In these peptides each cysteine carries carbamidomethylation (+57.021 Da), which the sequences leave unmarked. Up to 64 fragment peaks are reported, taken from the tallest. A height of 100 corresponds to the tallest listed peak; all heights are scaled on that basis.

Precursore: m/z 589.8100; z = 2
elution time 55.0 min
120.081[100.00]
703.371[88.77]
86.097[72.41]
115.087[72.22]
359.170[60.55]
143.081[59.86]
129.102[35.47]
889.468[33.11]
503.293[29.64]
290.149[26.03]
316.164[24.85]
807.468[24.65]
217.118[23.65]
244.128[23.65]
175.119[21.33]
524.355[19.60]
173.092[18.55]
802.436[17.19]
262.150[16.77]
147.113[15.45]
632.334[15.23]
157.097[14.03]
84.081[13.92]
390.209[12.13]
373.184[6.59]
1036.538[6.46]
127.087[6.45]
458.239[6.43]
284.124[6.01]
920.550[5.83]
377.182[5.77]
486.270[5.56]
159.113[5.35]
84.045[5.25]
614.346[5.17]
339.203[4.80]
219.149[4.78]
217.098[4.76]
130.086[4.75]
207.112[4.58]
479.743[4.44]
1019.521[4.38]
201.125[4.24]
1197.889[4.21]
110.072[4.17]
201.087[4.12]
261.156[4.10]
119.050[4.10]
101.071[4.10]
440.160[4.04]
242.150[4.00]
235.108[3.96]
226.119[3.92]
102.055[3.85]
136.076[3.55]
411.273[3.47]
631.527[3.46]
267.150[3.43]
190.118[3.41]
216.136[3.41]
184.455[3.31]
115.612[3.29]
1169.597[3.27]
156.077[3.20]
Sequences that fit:
#1 [Carbamyl]-VFSVAELQSR: 99%
Chemical formula: C51H83N15O17
Theoretical neutral mass: 1177.6091 Da
Explained intensity: 70%
Bonds covered: 9 of 9
From protein: Trafficking protein particle complex subunit 5 (TRAPPC5, Q8IUR0)
Neutral mass: 1177.605 Da
Order not fixed by the main ion series: none
Assignments: 120.081 is immonium F; 703.371 is y6; 86.097 is immonium L/I; 115.087 is a1; 359.170 is b3-H2O; 143.081 is b1; 889.468 is y8; 503.293 is y4; 290.149 is b2; 175.119 is y1; 173.092 is int AE-CO; 802.436 is y7; 262.150 is y2; 632.334 is y5; 390.209 is y3; 373.184 is y3-NH3; 1036.538 is y9; 458.239 is b4-H2O; 377.182 is b3; 486.270 is y4-NH3; 84.045 is immonium E-H2O; 217.098 is int FS-H2O; 207.112 is int FS-CO; 1019.521 is y9-NH3; 201.087 is int AE; 101.071 is immonium Q; 242.150 is int LQ; 235.108 is int FS; 102.055 is immonium E

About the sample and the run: Origin (species): Homo sapiens. Conditions of this sample: material: lung tissue; clinical group: lung squamous cell carcinoma tumor; method: label-free LC-MS/MS, Q Exactive, basic reversed-phase fractionation; fraction: bRPLC fraction 09. Proteolysis: trypsin. Fragmentation technique: HCD.